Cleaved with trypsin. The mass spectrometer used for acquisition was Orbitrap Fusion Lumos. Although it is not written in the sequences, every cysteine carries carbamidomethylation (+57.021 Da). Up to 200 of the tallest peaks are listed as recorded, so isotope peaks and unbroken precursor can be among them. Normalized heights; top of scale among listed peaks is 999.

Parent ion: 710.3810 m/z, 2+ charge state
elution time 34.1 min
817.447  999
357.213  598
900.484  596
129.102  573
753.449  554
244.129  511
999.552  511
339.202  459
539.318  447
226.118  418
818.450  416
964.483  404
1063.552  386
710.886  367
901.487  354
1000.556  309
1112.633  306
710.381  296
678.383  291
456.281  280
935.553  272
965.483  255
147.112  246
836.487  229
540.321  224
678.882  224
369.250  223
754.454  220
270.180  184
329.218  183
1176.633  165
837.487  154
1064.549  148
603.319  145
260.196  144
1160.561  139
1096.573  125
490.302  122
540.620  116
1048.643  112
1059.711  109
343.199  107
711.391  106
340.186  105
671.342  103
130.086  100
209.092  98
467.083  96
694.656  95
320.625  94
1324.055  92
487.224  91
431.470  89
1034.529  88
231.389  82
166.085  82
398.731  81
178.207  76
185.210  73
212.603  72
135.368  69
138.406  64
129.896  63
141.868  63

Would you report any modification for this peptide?
Yes. Present: oxidation on M5 and oxidation on M9.

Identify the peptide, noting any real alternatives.
#1 DKLVM(+15.99)PLEM(+15.99)AIK, 0.99

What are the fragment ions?
y1-H2O at 129.102 | y1-NH3 at 130.086 | y1 at 147.112 | b2-H2O at 226.118 | b2 at 244.129 | y2 at 260.196 | a3 at 329.218 | b3-H2O at 339.202 | b3-NH3 at 340.186 | b3 at 357.213 | b4 at 456.281 | internal M(+15.99)PLE at 487.224 | b5-CH4SO at 539.318 | b5-CH4SO isotope at 540.321 | b5 at 603.319 | internal PLEM(+15.99)AI at 671.342 | p-CH4SO 2+ at 678.383 | p-CH4SO 2+ isotope at 678.882 | p 2+ at 710.381 | p 2+ isotope at 710.886 | p 2+ 2nd isotope at 711.391 | y7-CH4SO at 753.449 | y7-CH4SO isotope at 754.454 | y7 at 817.447 | y7 isotope at 818.450 | y8-CH4SO at 900.484 | y8-CH4SO isotope at 901.487 | y8 at 964.483 | y8 isotope at 965.483 | y9-CH4SO at 999.552 | y9-CH4SO isotope at 1000.556 | y9 at 1063.552 | y9 isotope at 1064.549 | b10-CH4SO at 1096.573 | y10-CH4SO at 1112.633 | b10 at 1160.561 | y10 at 1176.633

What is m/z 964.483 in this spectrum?
The ion at m/z 964.483 is y8, corresponding to the last 8 residues (MPLEMAIK), charge 1+.